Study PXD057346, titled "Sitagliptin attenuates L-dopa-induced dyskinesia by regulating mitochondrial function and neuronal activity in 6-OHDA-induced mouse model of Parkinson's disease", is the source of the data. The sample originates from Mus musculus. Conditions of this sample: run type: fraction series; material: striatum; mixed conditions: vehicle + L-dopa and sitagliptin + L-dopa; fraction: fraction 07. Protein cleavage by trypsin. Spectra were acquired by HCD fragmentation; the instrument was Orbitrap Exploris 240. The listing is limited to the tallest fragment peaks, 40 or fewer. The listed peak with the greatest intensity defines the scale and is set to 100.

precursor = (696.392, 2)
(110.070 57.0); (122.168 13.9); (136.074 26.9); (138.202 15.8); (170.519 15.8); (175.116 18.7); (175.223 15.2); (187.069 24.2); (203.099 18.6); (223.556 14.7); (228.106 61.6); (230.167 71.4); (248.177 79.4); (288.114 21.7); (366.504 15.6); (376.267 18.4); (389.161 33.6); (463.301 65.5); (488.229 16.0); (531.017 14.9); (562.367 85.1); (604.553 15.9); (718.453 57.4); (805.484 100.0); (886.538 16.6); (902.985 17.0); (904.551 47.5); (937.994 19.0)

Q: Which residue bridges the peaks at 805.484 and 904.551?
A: The gap is 99.067, which matches valine (V), residue mass 99.068.

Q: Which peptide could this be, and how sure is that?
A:
* TTGEVVSGVVSK[+229.1629] (99%)

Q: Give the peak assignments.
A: 805.484 (y(6)), 562.367 (y(3)), 230.167 (cleaved tag), 463.301 (y(2)), 718.453 (y(5)), 904.551 (y(7)), 389.161 (b(4)), 187.069 (GE internal), 288.114 (TGE internal), 203.099 (b(2)), 376.267 (y(1)), 886.538 (y(7)-H2O), 488.229 (b(5))